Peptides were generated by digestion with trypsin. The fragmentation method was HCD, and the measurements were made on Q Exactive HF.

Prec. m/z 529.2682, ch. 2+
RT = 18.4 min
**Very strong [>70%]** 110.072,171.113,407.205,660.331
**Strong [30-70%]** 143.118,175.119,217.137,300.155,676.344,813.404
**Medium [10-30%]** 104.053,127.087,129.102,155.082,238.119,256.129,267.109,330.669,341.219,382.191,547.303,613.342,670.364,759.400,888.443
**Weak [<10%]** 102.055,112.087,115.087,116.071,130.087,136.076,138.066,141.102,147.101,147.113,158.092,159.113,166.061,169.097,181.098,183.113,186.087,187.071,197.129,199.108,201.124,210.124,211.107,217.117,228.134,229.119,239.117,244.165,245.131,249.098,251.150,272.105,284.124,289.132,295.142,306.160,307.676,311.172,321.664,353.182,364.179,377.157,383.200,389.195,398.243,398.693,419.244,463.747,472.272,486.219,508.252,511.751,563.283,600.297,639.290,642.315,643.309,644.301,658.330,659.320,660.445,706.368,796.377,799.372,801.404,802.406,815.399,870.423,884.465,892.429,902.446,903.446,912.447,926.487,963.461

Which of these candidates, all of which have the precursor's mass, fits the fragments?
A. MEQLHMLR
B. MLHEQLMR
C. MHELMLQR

Choose B, MLHEQLMR. b and y ions matched to peaks: 5 for A, 12 for B and 4 for C.

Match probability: 99%
Labelled peaks: [(102.055, "E immonium"), (104.053, "M immonium"), (110.072, "H immonium"), (112.087, "R-NH3 immonium"), (158.092, "y1-NH3+"), (175.119, "y1+"), (217.137, "a2+"), (245.131, "b2+"), (289.132, "y2-NH3+"), (306.160, "y2+"), (364.179, "b3-H2O+"), (382.191, "b3+"), (398.693, "y6-NH3++"), (407.205, "y6++"), (419.244, "y3+"), (463.747, "y7++"), (508.252, "int. LHEQ"), (547.303, "y4+"), (639.290, "b5+"), (658.330, "y5-H2O+"), (659.320, "y5-NH3+"), (676.344, "y5+"), (796.377, "y6-NH3+"), (813.404, "y6+"), (926.487, "y7+")]
Further peaks fit a co-eluting peptide: GPTMGPGGGGLR/2 at m/z 528.77, with b2+ 155.082, b3+ 256.129, y7+ 613.342, y8+ 670.364, y9+ 801.404, y10+ 902.446